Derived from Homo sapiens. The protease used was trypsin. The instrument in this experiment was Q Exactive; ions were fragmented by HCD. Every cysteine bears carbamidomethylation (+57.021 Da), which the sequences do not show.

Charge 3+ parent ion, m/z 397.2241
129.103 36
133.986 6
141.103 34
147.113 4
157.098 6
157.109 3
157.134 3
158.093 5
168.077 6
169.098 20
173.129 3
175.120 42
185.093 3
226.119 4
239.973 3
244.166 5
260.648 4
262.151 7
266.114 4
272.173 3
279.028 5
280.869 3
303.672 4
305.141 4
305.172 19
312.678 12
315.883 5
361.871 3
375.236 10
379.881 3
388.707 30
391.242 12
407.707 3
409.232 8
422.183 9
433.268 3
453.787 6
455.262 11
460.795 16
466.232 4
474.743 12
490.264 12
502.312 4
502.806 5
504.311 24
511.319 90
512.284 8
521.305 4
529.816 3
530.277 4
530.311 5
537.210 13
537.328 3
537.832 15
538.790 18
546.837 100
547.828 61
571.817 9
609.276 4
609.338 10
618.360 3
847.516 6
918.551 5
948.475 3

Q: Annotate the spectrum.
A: 175.120 (y1 +R); 262.151 (y2 +S); 375.236 (y3 +I); 490.264 (y4 +D); 618.360 (y5 +K); 948.475 (y8 +DTN); 474.743 (y8^2); 538.790 (y9^2 +K); 157.109 (y1-H2O); 158.093 (y1-NH3); 466.232 (y8-NH3^2); 530.277 (y9-NH3^2)

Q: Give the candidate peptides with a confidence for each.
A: IKDTNKDISR
Probability correct: 99%

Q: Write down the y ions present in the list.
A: y1, y2, y3, y4, y5, y8 and y9.

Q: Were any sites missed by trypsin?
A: 2 left uncut: after K2 and K6.

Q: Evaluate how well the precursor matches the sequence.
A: The deviation from the calculated m/z of 397.2227 is +3.5 ppm.

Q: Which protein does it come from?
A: Ankyrin repeat domain-containing protein 11 (ANKRD11, Q6UB99), residues 721 to 730.